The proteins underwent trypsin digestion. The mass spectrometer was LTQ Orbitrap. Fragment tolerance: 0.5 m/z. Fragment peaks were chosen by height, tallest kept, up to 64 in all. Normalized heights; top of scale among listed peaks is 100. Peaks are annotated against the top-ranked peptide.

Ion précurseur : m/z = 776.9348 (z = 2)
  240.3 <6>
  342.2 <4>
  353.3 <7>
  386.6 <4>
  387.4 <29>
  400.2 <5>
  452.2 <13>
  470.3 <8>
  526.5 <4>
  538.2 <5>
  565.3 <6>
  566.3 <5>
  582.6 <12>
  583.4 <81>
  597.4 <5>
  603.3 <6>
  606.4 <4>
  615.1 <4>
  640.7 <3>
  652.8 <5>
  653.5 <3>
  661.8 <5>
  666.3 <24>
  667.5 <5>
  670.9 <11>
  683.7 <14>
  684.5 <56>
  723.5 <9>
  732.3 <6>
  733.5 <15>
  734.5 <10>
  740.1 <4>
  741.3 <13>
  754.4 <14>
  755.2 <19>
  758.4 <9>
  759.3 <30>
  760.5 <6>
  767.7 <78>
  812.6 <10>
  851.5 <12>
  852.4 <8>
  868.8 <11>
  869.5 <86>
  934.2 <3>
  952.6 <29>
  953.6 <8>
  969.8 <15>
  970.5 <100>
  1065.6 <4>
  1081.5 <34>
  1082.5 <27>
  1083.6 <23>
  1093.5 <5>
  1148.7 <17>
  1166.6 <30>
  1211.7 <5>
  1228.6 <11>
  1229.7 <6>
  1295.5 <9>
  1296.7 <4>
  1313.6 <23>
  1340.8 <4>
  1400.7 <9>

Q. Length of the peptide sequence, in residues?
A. It contains 14 residues.

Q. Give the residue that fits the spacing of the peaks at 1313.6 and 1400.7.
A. The residue mass of serine (S) is 87.0, which matches the gap of 87.1.

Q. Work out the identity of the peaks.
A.
240.3  y2
387.4  y3
583.4  y5
812.6  y7
869.5  y8
970.5  y9
1083.6  y10
1211.7  y11
606.4  y11++
1340.8  y12
670.9  y12++
342.2  b3
470.3  b4
1166.6  b11
1313.6  b12
1400.7  b13
1065.6  y10-H2O
597.4  y11-H2O++
452.2  b4-H2O
723.5  b7-H2O
1148.7  b11-H2O
666.3  b6-H2O or y6-H2O
684.5  y6 or b6
851.5  b8-H2O or y8-H2O
952.6  b9-H2O or y9-H2O
767.7  prec-H2O++

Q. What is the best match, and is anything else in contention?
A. VLEQLTGQTPVFSK[Label:13C(6)]
Est. probability: 99%

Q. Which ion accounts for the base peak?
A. The peak at m/z 970.5 belongs to y9, i.e. the last 9 residues (TGQTPVFSK), charge 1+.